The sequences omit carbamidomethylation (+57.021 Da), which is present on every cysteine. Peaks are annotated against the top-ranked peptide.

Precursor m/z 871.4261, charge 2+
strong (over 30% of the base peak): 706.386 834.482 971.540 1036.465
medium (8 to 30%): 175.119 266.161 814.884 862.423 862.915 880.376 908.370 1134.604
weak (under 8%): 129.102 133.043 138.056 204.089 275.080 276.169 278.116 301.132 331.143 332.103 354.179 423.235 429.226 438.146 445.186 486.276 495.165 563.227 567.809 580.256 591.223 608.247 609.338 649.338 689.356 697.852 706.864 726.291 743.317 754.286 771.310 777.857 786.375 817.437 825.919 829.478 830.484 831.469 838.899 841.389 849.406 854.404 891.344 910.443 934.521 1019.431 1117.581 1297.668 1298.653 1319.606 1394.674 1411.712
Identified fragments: 175.119 -> y1 +R; 276.169 -> y2 +T; 423.235 -> y3 +F; 609.338 -> y5 +SV; 706.386 -> y6 +P; 834.482 -> y7 +K; 971.540 -> y8 +H; 486.276 -> y8²⁺; 1134.604 -> y9 +Y; 567.809 -> y9²⁺; 1297.668 -> y10 +Y; 649.338 -> y10²⁺; 1411.712 -> y11 +N; 786.375 -> y12²⁺ +C; 814.884 -> y13²⁺ +G; 331.143 -> b3 +LGC; 445.186 -> b4 +N; 608.247 -> b5 +Y; 771.310 -> b6 +Y; 908.370 -> b7 +H; 1036.465 -> b8 +K; 689.356 -> y6-NH3; 1117.581 -> y9-NH3; 1394.674 -> y11-NH3; 697.852 -> y11-NH3²⁺; 777.857 -> y12-NH3²⁺; 591.223 -> b5-NH3; 754.286 -> b6-NH3; 891.344 -> b7-NH3; 1019.431 -> b8-NH3; 580.256 -> a5; 743.317 -> a6; 880.376 -> a7; 862.423 -> p-H2O²⁺; 862.915 -> p-NH3²⁺; 266.161 -> internal-HK; 275.080 -> internal-CN; 301.132 -> internal-YH; 332.103 -> internal-GCN; 429.226 -> internal-YHK; 438.146 -> internal-CNY; 495.165 -> internal-GCNY; 133.043 -> imm. C(cam)
Candidate sequences:
  LGCNYYHKPSVFTR (near certain)
Formula: C79H116N22O21S
Monoisotopic mass: 1740.8406 Da
Mass error: -1.7 ppm
Protein match: Chymotrypsin-like elastase family member 2A (CELA2A, P08217)
Location: 241-254
Residues the ladder does not order: S10-V11

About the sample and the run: Cleavage enzyme: trypsin.